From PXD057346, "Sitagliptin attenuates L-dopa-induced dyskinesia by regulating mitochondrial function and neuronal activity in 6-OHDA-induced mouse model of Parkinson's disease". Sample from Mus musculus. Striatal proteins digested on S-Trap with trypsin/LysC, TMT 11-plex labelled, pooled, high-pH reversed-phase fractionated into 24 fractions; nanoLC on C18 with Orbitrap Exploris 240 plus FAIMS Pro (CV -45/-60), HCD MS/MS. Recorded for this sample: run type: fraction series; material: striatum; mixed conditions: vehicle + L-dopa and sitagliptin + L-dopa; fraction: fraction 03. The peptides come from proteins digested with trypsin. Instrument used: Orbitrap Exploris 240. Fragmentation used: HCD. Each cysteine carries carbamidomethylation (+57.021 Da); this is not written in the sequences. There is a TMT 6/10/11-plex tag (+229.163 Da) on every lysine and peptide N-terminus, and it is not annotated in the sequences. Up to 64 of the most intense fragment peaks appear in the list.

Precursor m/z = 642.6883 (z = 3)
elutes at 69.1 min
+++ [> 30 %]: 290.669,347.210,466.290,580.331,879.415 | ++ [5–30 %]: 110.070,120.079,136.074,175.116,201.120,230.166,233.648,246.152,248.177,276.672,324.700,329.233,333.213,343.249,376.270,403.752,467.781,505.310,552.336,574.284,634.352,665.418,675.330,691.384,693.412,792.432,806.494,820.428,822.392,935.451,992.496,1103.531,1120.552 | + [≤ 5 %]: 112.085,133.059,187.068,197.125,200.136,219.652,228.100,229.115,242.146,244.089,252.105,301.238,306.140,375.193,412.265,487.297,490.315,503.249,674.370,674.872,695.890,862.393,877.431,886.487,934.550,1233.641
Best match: VHNLLQLGFTAQEAR
Confidence in the match: 0.99
Molecular formula: C83[13C]4H141N24[15N]O24 | Calculated monoisotopic mass: 1925.0686 Da | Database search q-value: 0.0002 | Protein match: NEDD8 ultimate buster 1 (Nub1, P54729) | Species: Mus musculus | Stretches of unproven order: none
Fragment annotation: 110.070: imm. H; 112.085: imm. R-NH3; 120.079: imm. F; 175.116: y1; 230.166: cleaved tag; 233.648: b2^2+; 242.146: int LQ; 246.152: y2; 252.105: int HN; 290.669: b3^2+; 301.238: a1; 306.140: int GFT; 329.233: b1; 347.210: b4^2+; 375.193: y3; 403.752: b5^2+; 466.290: b2; 467.781: b6^2+; 503.249: y4; 552.336: a3; 574.284: y5; 580.331: b3; 665.418: a4; 675.330: y6; 693.412: b4; 806.494: b5; 822.392: y7; 862.393: y8-NH3; 879.415: y8; 934.550: b6; 992.496: y9; 1103.531: y10-NH3; 1120.552: y10; 1233.641: y11